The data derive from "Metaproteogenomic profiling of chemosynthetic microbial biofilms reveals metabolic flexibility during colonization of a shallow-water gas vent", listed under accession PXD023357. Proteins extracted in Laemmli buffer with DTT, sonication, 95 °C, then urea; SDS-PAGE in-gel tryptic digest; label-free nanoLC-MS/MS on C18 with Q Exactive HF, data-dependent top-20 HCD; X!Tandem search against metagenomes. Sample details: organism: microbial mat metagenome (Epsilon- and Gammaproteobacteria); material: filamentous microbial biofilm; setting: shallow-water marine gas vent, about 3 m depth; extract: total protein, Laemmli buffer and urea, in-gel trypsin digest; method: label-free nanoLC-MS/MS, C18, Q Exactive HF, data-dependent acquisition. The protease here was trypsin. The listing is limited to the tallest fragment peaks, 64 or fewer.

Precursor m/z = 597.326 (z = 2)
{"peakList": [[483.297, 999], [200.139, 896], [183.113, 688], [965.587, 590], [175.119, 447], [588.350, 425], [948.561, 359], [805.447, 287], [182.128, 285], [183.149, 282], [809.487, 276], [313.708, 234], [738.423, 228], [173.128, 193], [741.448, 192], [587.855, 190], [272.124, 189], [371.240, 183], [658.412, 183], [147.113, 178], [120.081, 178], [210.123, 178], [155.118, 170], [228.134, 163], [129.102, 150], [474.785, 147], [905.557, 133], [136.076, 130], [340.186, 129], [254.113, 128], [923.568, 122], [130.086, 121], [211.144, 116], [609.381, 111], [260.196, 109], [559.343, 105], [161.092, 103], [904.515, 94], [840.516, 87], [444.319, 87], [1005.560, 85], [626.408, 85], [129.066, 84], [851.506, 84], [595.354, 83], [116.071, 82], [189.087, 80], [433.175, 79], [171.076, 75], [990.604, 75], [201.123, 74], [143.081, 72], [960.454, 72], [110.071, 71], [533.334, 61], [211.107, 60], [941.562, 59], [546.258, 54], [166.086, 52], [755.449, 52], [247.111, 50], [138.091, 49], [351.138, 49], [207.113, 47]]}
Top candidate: STTVM[Oxidation]VDAILK
How sure: fairly confident
Elemental formula: C51H92N12O18S; Calculated mass: 1192.6373 Da; Intensity explained: 19%; Bonds covered: 8 of 10; Order taken from the database: S1-T2, A8-I9
Annotated peaks: 129.10 y1-H2O, 130.09 y1-NH3, 147.11 y1, 161.09 a2, 171.08 b2-H2O, 189.09 b2, 260.20 y2, 272.12 b3-H2O, 444.32 y4, 559.34 y5, 658.41 y6, 741.45 y7-CH4SO, 805.45 y7, 840.52 y8-CH4SO, 904.52 y8, 941.56 y9-CH4SO, 1005.56 y9